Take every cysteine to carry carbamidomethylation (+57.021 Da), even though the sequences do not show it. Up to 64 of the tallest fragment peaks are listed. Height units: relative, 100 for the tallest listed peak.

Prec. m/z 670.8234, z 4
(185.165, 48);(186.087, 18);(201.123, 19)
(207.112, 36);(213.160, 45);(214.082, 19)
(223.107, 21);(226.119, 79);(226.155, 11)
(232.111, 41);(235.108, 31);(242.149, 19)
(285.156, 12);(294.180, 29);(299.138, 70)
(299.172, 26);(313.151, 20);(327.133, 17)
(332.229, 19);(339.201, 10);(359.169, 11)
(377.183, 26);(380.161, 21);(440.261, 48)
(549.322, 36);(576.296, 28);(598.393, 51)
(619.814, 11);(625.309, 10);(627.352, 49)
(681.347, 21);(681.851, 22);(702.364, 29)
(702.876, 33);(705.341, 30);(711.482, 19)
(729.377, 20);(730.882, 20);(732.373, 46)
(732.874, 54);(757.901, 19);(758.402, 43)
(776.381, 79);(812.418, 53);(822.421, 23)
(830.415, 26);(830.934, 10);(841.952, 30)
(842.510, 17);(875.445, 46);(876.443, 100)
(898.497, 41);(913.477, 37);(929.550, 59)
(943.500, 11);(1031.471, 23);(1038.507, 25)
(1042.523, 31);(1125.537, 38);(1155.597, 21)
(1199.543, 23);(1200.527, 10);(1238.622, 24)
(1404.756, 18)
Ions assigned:
299.14 a2
327.13 b2
332.23 y3
339.20 int(PQL)
576.30 y5
619.81 y11^2
705.34 y6
732.37 y13^2
732.87 y13^2 M+1
776.38 y7
875.45 y8
1031.47 b8
1038.51 y9
1125.54 y10
1199.54 b9-H2O
1238.62 y11
Best match: YYFYHGLSWPQLSYVAEDEKGK, 99%
Modifications: none | Bonds covered: 11 of 21 | Taxon: Nematostella vectensis

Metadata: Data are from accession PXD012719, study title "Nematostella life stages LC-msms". The specimen is from Nematostella vectensis. Digestion: trypsin. MS instrument: Q Exactive | fragmentation: HCD.